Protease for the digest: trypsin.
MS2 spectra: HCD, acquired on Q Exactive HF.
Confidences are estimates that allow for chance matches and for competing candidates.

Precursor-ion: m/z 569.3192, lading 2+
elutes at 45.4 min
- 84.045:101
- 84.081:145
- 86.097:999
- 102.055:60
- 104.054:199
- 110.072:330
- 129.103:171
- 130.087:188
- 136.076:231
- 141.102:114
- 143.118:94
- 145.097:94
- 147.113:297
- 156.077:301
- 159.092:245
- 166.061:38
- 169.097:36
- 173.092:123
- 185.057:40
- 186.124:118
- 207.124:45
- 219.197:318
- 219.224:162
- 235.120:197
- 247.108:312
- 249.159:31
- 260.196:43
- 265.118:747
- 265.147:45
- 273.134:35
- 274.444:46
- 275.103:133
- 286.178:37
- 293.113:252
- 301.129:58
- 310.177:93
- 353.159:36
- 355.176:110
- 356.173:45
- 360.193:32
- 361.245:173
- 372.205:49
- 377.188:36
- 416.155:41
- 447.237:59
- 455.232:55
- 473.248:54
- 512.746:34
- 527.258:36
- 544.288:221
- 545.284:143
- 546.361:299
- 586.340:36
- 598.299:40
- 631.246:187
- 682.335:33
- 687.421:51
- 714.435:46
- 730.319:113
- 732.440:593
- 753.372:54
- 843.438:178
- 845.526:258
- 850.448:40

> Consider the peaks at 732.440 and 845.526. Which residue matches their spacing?
The separation is 113.086, consistent with leucine or isoleucine (L/I) at residue mass 113.084.

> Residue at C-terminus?
K (lysine).

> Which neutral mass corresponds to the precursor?
1136.624 Da [(m/z − 1.00728) × 2].

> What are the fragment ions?
147.11 -> y1; 260.20 -> y2; 361.25 -> y3; 546.36 -> y4; 732.44 -> y5; 845.53 -> y6; 293.11 -> b2; 129.10 -> y1-H2O; 130.09 -> y1-NH3; 714.44 -> y5-H2O; 275.10 -> b2-H2O; 102.06 -> a1; 265.12 -> a2; 372.21 -> WK[Carbamidomethyl] internal; 473.25 -> WK[Carbamidomethyl]T internal; 84.05 -> E-H2O immonium; 84.08 -> K-NH3 immonium; 86.10 -> L/I immonium; 136.08 -> Y immonium; 159.09 -> W immonium

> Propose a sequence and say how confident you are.
EYIWK[Carbamidomethyl]TLK
Match probability: 0.90
Other contenders: -